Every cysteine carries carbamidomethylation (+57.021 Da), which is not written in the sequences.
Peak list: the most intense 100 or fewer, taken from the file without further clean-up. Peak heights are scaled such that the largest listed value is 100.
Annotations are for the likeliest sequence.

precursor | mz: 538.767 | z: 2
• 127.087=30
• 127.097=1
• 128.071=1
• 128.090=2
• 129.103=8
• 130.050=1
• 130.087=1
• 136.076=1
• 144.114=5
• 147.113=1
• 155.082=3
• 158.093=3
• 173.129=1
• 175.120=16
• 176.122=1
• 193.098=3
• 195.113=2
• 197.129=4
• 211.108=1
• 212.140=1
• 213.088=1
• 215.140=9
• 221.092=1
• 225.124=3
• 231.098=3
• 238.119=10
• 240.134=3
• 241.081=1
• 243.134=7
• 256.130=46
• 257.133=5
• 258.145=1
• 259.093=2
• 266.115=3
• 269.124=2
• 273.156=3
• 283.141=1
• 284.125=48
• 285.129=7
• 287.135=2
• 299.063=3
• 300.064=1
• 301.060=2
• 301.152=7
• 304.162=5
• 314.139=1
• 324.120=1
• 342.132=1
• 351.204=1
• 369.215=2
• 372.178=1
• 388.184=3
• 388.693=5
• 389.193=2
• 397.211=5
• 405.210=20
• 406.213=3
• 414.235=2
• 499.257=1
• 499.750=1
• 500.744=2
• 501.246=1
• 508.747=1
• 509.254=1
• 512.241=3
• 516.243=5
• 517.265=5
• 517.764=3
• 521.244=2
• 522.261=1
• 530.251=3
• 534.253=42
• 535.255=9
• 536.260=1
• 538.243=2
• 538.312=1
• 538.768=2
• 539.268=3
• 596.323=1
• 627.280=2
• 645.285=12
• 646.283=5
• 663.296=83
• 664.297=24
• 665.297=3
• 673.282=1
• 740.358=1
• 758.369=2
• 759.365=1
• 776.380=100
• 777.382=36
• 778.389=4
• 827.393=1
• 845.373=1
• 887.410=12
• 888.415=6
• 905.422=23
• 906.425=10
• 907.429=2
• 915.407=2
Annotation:
y1: 175.120
y2: 304.162
y3: 405.210
y4: 534.253
y5: 663.296
y6: 776.380
y6²⁺: 388.693
y7: 905.422
b2: 301.152
b3: 414.235
y1-NH3: 158.093
y2-NH3: 287.135
y3-NH3: 388.184
y4-H2O: 516.243
y5-H2O: 645.285
y6-H2O: 758.369
y7-H2O: 887.410
b2-H2O: 283.141
b2-NH3: 284.125
b3-NH3: 397.211
a1: 144.114
a2: 273.156
precursor-NH3²⁺: 530.251
precursor²⁺: 538.768
ET-H2O internal: 213.088
EI-CO internal: 215.140
EI-H2O internal: 225.124
ET internal: 231.098
EE-H2O internal: 241.081
EI internal: 243.134
EE internal: 259.093
EIE internal: 372.178
y1 13C: 176.122
b2-NH3 13C: 285.129
y6²⁺ 13C: 389.193
y3 13C: 406.213
y4 13C: 535.255
y4 13C2: 536.260
y5-H2O 13C: 646.283
y5 13C: 664.297
y5 13C2: 665.297
y6 13C: 777.382
y6 13C2: 778.389
y7-H2O 13C: 888.415
y7 13C: 906.425
y7 13C2: 907.429
Putative peptide: K[Carbamyl]EIEETER
Certainty: very likely
Runners-up: [Carbamyl]-KEIEETER (long shot)
These differ only in where the modification sits.
Modified residues: carbamylation on K1; Molecular formula: C43H73N13O19; Calculated mass: 1075.5146 Da; Share of listed intensity explained: 76%; Order taken from the database: none

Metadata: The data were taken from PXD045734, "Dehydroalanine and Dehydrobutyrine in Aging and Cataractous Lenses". The sample was obtained from Homo sapiens. Conditions of this sample: material: lens fiber cells; extract: urea-insoluble fraction; lens region: outer nucleus. Cleaved with trypsin. Fragmentation was carried out by HCD, with Q Exactive as the instrument.